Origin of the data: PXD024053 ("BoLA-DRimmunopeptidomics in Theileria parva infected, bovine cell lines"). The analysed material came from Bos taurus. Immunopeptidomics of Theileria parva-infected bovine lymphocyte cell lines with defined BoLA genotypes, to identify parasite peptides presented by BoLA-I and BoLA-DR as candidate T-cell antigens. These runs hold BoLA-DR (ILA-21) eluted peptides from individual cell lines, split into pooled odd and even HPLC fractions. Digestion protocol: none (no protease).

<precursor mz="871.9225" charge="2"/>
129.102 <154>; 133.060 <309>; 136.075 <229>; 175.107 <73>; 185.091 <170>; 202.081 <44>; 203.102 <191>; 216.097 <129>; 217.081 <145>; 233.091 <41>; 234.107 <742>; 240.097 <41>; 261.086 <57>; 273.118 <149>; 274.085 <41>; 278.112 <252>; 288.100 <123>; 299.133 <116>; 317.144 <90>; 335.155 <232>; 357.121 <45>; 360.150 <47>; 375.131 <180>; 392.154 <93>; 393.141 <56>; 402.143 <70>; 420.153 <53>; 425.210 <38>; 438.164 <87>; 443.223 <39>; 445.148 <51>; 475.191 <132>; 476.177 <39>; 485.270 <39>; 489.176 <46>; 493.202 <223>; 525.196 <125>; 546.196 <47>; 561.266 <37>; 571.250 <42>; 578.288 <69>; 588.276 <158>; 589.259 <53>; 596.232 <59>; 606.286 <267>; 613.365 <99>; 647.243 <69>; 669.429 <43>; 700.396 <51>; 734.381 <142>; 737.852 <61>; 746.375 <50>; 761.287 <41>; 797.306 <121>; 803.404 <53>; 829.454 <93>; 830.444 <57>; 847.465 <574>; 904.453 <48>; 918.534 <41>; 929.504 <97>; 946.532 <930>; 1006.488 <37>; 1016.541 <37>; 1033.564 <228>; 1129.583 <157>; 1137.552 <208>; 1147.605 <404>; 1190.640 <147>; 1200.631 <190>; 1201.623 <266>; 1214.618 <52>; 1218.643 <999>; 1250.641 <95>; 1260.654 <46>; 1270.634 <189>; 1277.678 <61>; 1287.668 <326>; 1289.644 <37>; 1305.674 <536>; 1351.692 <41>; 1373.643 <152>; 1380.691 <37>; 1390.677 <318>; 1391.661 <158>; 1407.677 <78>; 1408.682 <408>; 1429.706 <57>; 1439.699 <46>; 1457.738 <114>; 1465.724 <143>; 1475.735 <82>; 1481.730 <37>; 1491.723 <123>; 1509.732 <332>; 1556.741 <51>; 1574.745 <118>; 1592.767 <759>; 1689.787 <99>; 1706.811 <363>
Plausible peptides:
  YNNTLKIVSNASCTTN, probability 0.99
Mods: none; Molecular formula: C72H119N21O27S; Calculated monoisotopic mass: 1741.8305 Da; Matched intensity: 80%; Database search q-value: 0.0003; Measured neutral mass: 1741.830 Da; Residues whose order the peaks leave open: Y1-N2
Fragment matches: y1 (133.06), immonium Y (136.08), int(TT-CO) (175.11), int(TT-H2O) (185.09), int(SN) (202.08), int(TT) (203.10), y2-H2O (216.10), y2-NH3 (217.08), y2 (234.11), b2-NH3 (261.09), int(SNA) (273.12), b2 (278.11), y3-H2O (317.14), y3 (335.16), int(SNAS) (360.15), b3-NH3 (375.13), b3 (392.15), int(SCTT) (393.14), y4-H2O (420.15), y4 (438.16), int(NNTL) (443.22), b4-H2O (475.19), b4-NH3 (476.18), b4 (493.20), y5 (525.20), a5 (578.29), b5-H2O (588.28), b5-NH3 (589.26), y6 (596.23), b5 (606.29), b6 (734.38), y8 (797.31), b7-H2O (829.45), b7-NH3 (830.44), b7 (847.47), a8 (918.53), b8-NH3 (929.50), b8 (946.53), b9-NH3 (1016.54), b9 (1033.56), y11 (1137.55), b10 (1147.61), a11 (1190.64), b11-H2O (1200.63), b11-NH3 (1201.62), b11 (1218.64), y12 (1250.64), a12 (1277.68), b12-H2O (1287.67), b12 (1305.67), y13 (1351.69), a13 (1380.69), b13-H2O (1390.68), b13-NH3 (1391.66), b13 (1408.68), y14 (1465.72), a14 (1481.73), b14-H2O (1491.72), b14 (1509.73), b15-H2O (1592.77)